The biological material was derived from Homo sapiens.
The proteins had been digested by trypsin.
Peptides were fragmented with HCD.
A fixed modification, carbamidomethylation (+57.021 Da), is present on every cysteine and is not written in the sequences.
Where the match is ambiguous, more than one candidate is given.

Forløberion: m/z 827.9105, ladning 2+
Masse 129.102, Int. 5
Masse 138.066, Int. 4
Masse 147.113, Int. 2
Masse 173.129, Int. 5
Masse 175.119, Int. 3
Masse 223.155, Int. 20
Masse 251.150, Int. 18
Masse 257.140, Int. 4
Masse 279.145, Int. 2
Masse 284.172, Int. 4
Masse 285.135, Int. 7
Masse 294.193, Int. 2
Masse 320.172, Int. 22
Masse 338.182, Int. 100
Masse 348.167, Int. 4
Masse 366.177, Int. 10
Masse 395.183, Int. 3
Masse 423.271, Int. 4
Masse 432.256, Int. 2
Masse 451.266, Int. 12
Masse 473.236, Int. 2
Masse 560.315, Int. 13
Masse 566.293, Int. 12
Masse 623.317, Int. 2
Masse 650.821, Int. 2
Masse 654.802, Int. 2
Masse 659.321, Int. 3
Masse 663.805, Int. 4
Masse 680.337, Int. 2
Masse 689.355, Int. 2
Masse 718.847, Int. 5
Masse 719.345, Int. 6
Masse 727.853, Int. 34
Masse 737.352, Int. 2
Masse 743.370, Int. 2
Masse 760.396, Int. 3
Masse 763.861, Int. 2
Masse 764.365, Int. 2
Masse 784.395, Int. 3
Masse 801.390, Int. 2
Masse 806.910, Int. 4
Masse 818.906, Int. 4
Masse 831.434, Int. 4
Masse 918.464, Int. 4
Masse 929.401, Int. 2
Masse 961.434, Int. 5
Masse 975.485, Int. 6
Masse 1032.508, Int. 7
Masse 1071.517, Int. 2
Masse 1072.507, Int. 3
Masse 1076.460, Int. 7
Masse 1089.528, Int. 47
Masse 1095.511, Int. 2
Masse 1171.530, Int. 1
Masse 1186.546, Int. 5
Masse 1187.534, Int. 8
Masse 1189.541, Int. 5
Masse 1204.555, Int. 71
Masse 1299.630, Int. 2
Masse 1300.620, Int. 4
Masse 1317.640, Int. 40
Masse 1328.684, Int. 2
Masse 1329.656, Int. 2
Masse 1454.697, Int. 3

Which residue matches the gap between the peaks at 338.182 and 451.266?
Observed difference: 113.084. Matching residue: leucine or isoleucine (L/I). Residue mass: 113.084.

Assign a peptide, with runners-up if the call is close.
SLHIN[Deamidated]GGGSAAEQREK - very high, 99%

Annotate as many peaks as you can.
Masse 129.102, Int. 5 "y1-H2O"
Masse 138.066, Int. 4 "n/a"
Masse 147.113, Int. 2 "y1"
Masse 173.129, Int. 5 "a2"
Masse 175.119, Int. 3 "n/a"
Masse 223.155, Int. 20 "LH-CO internal"
Masse 251.150, Int. 18 "LH internal"
Masse 257.140, Int. 4 "n/a"
Masse 279.145, Int. 2 "n/a"
Masse 284.172, Int. 4 "n/a"
Masse 285.135, Int. 7 "n/a"
Masse 294.193, Int. 2 "n/a"
Masse 320.172, Int. 22 "b3-H2O"
Masse 338.182, Int. 100 "b3"
Masse 348.167, Int. 4 "n/a"
Masse 366.177, Int. 10 "HIN[Deamidated] internal"
Masse 395.183, Int. 3 "n/a"
Masse 423.271, Int. 4 "a4"
Masse 432.256, Int. 2 "y3"
Masse 451.266, Int. 12 "b4"
Masse 473.236, Int. 2 "n/a"
Masse 560.315, Int. 13 "y4"
Masse 566.293, Int. 12 "b5"
Masse 623.317, Int. 2 "b6"
Masse 650.821, Int. 2 "n/a"
Masse 654.802, Int. 2 "n/a"
Masse 659.321, Int. 3 "y13^2"
Masse 663.805, Int. 4 "n/a"
Masse 680.337, Int. 2 "b7"
Masse 689.355, Int. 2 "y5"
Masse 718.847, Int. 5 "y14-H2O^2"
Masse 719.345, Int. 6 "b8-H2O"
Masse 727.853, Int. 34 "y14^2"
Masse 737.352, Int. 2 "b8"
Masse 743.370, Int. 2 "y6-NH3"
Masse 760.396, Int. 3 "y6"
Masse 763.861, Int. 2 "n/a"
Masse 764.365, Int. 2 "n/a"
Masse 784.395, Int. 3 "y15^2"
Masse 801.390, Int. 2 "n/a"
Masse 806.910, Int. 4 "n/a"
Masse 818.906, Int. 4 "parent-H2O^2"
Masse 831.434, Int. 4 "y7"
Masse 918.464, Int. 4 "y8"
Masse 929.401, Int. 2 "n/a"
Masse 961.434, Int. 5 "n/a"
Masse 975.485, Int. 6 "y9"
Masse 1032.508, Int. 7 "y10"
Masse 1071.517, Int. 2 "y11-H2O"
Masse 1072.507, Int. 3 "y11-NH3"
Masse 1076.460, Int. 7 "n/a"
Masse 1089.528, Int. 47 "y11"
Masse 1095.511, Int. 2 "b12"
Masse 1171.530, Int. 1 "n/a"
Masse 1186.546, Int. 5 "y12-H2O"
Masse 1187.534, Int. 8 "y12-NH3"
Masse 1189.541, Int. 5 "n/a"
Masse 1204.555, Int. 71 "y12"
Masse 1299.630, Int. 2 "y13-H2O"
Masse 1300.620, Int. 4 "y13-NH3"
Masse 1317.640, Int. 40 "y13"
Masse 1328.684, Int. 2 "n/a"
Masse 1329.656, Int. 2 "n/a"
Masse 1454.697, Int. 3 "y14"

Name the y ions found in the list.
y1, y3, y4, y5, y6, y7, y8, y9, y10, y11, y12, y13, y14 and y15.